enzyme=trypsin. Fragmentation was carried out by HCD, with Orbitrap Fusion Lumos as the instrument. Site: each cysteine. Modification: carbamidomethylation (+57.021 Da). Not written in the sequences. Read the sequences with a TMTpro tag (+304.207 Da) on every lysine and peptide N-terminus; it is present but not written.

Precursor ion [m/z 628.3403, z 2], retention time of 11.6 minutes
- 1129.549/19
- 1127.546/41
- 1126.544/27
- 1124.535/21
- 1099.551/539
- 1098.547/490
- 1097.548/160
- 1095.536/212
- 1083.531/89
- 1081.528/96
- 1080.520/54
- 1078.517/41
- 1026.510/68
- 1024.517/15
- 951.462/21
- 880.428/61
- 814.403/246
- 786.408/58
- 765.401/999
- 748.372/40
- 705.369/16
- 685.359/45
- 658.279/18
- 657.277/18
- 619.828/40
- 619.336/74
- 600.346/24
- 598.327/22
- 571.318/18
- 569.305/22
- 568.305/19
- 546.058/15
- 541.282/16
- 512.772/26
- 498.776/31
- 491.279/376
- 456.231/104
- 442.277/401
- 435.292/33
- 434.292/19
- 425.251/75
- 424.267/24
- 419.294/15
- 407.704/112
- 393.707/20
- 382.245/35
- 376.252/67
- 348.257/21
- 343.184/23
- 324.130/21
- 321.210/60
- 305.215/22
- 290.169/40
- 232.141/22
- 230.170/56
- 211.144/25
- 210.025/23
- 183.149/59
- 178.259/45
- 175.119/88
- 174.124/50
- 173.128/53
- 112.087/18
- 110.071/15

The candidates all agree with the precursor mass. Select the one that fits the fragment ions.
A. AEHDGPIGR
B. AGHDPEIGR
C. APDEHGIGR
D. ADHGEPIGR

Which one? D, ADHGEPIGR.

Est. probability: 99%
Fragment assignments: 110.07 imm. H, 112.09 imm. R-NH3, 175.12 y1, 183.15 internal PI-CO, 211.14 internal PI, 232.14 y2, 305.22 intact tag, 324.13 internal HGE, 343.18 b4++, 348.26 a1, 376.25 b1, 407.70 b5++, 424.27 y4-H2O, 425.25 y4-NH3, 442.28 y4, 456.23 b6++, 491.28 b2, 512.77 b7++, 541.28 b8++, 571.32 y5, 600.35 a3, 619.34 p-H2O++, 619.83 p-NH3++, 685.36 b4, 748.37 y7-NH3, 765.40 y7, 786.41 a5, 814.40 b5, 880.43 y8